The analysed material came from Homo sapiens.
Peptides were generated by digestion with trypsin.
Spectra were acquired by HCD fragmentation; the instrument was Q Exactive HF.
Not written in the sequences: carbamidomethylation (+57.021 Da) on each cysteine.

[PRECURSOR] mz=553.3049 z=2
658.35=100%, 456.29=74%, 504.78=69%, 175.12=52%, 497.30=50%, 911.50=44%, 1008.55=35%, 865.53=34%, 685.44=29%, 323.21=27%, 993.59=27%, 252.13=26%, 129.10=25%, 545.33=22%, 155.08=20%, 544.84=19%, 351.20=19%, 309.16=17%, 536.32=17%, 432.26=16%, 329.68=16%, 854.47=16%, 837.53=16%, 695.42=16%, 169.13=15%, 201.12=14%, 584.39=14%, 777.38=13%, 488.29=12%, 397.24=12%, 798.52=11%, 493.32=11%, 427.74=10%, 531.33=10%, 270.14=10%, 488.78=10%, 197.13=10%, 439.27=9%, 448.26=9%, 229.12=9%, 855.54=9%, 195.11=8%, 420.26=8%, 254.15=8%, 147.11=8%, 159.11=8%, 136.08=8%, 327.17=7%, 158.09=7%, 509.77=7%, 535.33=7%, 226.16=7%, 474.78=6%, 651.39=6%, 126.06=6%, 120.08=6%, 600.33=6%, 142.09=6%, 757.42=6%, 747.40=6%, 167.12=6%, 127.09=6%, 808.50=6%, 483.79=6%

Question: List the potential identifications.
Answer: PPGPVPEGSIR - firm, 99%

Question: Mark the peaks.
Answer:
mz,ion
175.12,y1
432.26,y4
658.35,y6
329.68,y6++
757.42,y7
854.47,y8
427.74,y8++
911.50,y9
1008.55,y10
504.78,y10++
195.11,b2
252.13,b3
448.26,b5
158.09,y1-NH3
167.12,a2
420.26,a5
254.15,internal-GPV
351.20,internal-PGPV

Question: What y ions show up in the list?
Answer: y1, y4, y6, y7, y8, y9 and y10.

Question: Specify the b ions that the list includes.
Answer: b2, b3 and b5.